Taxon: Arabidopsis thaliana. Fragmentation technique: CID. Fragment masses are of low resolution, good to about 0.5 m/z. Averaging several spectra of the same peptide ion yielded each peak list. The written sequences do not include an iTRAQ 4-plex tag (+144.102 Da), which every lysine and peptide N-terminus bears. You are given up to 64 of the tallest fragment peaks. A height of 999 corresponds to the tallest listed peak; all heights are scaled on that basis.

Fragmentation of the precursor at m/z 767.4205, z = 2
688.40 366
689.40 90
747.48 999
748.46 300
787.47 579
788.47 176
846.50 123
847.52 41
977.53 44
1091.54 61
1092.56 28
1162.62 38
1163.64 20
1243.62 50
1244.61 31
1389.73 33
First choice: NIANMVPPFDK 0.99
Modifications: only the fixed ones
Molecular formula: C64[13C]6H112N16[15N]2O18S
Matched intensity: 99%
Bonds covered: 6 of 10
Order not fixed by the main ion series: N1-I2, P7-D10
Ion assignments:
* 747.48 = y5
* 787.47 = b6
* 688.40 = b5
* 748.46 = y5 isotope
* 788.47 = b6 isotope
* 846.50 = y6
* 689.40 = b5 isotope
* 1091.54 = y8
* 1243.62 = b10
* 977.53 = y7
* 847.52 = y6 isotope
* 1162.62 = y9
* 1244.61 = b10 isotope
* 1092.56 = y8 isotope
* 1163.64 = y9 isotope